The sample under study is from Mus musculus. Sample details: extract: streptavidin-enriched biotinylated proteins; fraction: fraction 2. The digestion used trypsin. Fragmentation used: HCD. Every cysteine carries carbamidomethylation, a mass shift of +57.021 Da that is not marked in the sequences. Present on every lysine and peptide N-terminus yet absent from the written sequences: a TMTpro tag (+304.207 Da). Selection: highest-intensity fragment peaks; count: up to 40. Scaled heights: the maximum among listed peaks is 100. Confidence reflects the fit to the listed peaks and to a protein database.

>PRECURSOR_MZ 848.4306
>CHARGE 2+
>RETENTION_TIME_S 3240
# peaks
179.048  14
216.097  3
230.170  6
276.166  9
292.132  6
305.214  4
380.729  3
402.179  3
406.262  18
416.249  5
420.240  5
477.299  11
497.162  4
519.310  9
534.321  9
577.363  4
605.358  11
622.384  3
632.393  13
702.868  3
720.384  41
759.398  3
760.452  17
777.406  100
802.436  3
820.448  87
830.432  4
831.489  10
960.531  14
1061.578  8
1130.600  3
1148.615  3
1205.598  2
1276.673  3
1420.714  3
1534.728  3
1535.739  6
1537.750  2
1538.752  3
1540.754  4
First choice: DVLQAETSQQLC
Match probability: 0.99
PTMs: only the fixed ones; Elemental formula: C64[13C]7H119N17[15N]2O26S; Calculated mass: 1694.8470 Da; Cleavages seen: 11 of 11; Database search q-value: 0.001; Specificity: one end was not made by the enzyme; Residues the ladder does not order: none
Annotated peaks:
y1	179.048
y2	292.132
b1	420.240
b2	519.310
b3	632.393
b4	760.452
b5	831.489
b6	960.531
b7	1061.578
b8	1148.615
b9	1276.673
y3-H2O	402.179
b8-H2O	1130.600
cleaved tag	305.214